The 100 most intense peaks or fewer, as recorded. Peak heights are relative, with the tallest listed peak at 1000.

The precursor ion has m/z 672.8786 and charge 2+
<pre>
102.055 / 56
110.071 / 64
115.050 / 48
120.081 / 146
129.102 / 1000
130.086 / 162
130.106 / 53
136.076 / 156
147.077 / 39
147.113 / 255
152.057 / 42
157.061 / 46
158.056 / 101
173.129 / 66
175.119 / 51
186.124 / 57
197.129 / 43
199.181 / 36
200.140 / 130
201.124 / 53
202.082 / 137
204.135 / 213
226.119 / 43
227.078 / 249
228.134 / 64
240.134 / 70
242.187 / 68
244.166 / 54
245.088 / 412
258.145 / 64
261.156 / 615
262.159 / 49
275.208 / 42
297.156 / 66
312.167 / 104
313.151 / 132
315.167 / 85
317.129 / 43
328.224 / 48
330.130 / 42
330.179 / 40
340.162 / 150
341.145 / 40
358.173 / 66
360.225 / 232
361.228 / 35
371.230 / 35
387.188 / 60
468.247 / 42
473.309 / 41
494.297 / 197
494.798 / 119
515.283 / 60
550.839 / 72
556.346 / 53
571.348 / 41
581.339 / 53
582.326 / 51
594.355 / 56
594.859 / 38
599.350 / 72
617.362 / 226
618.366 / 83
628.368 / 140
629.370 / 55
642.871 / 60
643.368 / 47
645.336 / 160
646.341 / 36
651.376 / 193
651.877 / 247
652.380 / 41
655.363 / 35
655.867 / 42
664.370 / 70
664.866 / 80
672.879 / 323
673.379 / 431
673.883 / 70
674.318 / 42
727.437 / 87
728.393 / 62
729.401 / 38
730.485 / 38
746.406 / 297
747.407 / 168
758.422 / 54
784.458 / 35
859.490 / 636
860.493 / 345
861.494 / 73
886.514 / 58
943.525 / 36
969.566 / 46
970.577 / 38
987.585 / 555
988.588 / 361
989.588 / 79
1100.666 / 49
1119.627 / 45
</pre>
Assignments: 147.11 (y(1)); 204.14 (y(2)); 261.16 (y(3)); 360.23 (y(4)); 473.31 (y(5)); 617.36 (y(7)); 746.41 (y(8)); 859.49 (y(9)); 987.59 (y(10)); 494.30 (y(10)++); 1100.67 (y(11)); 550.84 (y(11)++); 594.36 (y(12)++); 129.10 (y(1)-H2O); 130.09 (y(1)-NH3); 186.12 (y(2)-H2O); 969.57 (y(10)-H2O); 468.25 (b(4)-H2O); 672.88 (precursor++); 115.05 (int. GG); 173.13 (int. SI-CO); 201.12 (int. SI); 240.13 (int. GSL-H2O); 242.19 (int. IK); 258.15 (int. GSL); 371.23 (int. KLE); 387.19 (int. LEGS); 102.06 (imm E); 130.11 (y(1)-H2O isotope); 262.16 (y(3) isotope); 361.23 (y(4) isotope); 494.80 (y(10)++ isotope); 594.86 (y(12)++ isotope); 618.37 (y(7) isotope); 673.38 (precursor++ isotope); 673.88 (precursor++ 2nd isotope); 747.41 (y(8) isotope); 860.49 (y(9) isotope); 861.49 (y(9) 2nd isotope); 970.58 (y(10)-H2O isotope); 988.59 (y(10) isotope); 989.59 (y(10) 2nd isotope)
Plausible peptides: {"[Acetyl]-N[Deamidated]SIKLEGSLVGGK": "85%", "something else": "15%"}
Molecular formula: C58H101N15O21; Precursor error: +9.7 ppm; Measured neutral mass: 1343.743 Da; Residues whose order the peaks leave open: G7-S8

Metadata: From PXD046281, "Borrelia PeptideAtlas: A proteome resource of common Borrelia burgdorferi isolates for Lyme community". The sample was taken from Borreliella burgdorferi. Recorded for this sample: run type: fraction series; strain: B31-5A4; extract: total proteome, high pH reversed-phase fractionation; fraction: fraction 4.